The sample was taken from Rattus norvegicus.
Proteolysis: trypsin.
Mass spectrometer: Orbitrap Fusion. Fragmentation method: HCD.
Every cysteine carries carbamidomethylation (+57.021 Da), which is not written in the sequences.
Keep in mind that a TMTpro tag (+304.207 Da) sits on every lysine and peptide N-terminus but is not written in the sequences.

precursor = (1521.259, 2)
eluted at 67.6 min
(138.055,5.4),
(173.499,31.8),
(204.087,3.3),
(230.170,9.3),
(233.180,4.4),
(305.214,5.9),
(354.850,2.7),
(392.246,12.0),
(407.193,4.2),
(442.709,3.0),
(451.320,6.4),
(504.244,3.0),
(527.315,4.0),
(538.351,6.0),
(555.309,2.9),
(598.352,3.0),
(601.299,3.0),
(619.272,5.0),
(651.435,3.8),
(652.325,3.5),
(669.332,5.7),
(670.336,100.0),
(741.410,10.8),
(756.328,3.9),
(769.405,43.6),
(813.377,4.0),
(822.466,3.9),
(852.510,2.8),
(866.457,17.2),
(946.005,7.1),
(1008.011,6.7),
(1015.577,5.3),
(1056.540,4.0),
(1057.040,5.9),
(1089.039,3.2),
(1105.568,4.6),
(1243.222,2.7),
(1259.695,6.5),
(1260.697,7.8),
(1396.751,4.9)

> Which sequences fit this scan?
SYDVPPPPM[Oxidation]EPDHPFYSNISK - firm

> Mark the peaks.
451.320 y1+ +K, 538.351 y2+ +S, 651.435 y3+ +I, 852.510 y5+ +SN, 1015.577 y6+ +Y, 1259.695 y8+ +PF, 1396.751 y9+ +H, 392.246 b1+ +S, 555.309 b2+ +Y, 670.336 b3+ +D, 769.405 b4+ +V, 866.457 b5+ +P, 652.325 b3-H2O+, 527.315 a2+, 741.410 a4+, 305.214 tag ion, 1260.697 y8+ isotope